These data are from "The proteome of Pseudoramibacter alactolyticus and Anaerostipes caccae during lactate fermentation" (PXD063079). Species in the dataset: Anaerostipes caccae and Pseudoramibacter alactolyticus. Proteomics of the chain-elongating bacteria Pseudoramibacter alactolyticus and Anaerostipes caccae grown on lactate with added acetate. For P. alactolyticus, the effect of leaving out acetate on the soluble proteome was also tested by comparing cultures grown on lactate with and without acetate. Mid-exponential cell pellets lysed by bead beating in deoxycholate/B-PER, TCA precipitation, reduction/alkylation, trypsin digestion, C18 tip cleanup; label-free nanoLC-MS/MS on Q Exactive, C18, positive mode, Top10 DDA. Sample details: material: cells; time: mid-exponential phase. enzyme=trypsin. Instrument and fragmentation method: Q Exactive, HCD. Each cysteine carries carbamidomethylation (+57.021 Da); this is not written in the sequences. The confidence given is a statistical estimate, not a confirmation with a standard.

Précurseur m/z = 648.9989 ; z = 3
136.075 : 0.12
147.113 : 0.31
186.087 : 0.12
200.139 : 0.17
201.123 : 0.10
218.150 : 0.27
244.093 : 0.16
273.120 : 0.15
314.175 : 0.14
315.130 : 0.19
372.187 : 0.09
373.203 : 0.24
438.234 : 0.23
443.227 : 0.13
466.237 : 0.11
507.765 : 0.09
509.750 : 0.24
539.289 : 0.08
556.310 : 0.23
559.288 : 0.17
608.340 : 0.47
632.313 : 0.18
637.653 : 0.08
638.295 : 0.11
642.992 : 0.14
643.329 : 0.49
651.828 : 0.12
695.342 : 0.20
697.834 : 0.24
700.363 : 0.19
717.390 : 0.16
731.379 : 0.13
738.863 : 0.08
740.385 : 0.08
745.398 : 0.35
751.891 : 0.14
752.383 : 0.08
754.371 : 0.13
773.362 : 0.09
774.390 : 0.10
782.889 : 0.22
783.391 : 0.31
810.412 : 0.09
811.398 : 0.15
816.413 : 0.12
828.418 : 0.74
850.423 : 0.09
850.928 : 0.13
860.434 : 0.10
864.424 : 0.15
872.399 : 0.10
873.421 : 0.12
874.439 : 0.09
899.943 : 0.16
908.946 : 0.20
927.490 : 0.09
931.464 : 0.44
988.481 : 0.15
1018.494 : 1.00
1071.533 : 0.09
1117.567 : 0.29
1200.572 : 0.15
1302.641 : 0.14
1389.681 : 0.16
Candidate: KANELSGQVSGEHGIGYAK
Confidence in the match: confident
PTMs: none; Chemical formula: C83H133N25O29; Bond coverage: 18 of 18; Protein: Glycolate oxidase, subunit GlcD (ANACAC_01353, B0MCR1); Protein positions: 412-430; Species: Anaerostipes caccae
Ions assigned: {"y10": 1018.49, "b8": 828.42, "b6": 643.33, "y6": 608.34, "y9": 931.46, "y7": 745.40, "b16++ M+1": 783.39, "y1": 147.11, "y11": 1117.57, "y2": 218.15, "b14++": 697.83, "y7++": 373.20, "y10++": 509.75, "y4": 438.23, "b5": 556.31, "b16++": 782.89, "y14++": 695.34, "y18++": 908.95, "internal-ANE": 315.13, "b7": 700.36, "y11++": 559.29, "b2": 200.14, "y14": 1389.68, "internal-NE": 244.09, "b18++": 899.94, "b12": 1200.57, "internal-SGQ": 273.12, "b17++": 864.42, "b8-NH3": 811.40, "y13": 1302.64, "y15++": 751.89, "precursor-H2O+++": 642.99, "b15++": 754.37, "b4": 443.23, "internal-AN": 186.09, "y17++": 873.42, "Imm-Y": 136.08, "y16++": 816.41, "y13++": 651.83, "y9++": 466.24, "b16-NH3++": 774.39, "y2-NH3": 201.12, "y8": 874.44, "b11": 1071.53, "internal-SGQV": 372.19, "b8-H2O": 810.41, "b9": 927.49, "b10++": 507.77, "b5-NH3": 539.29}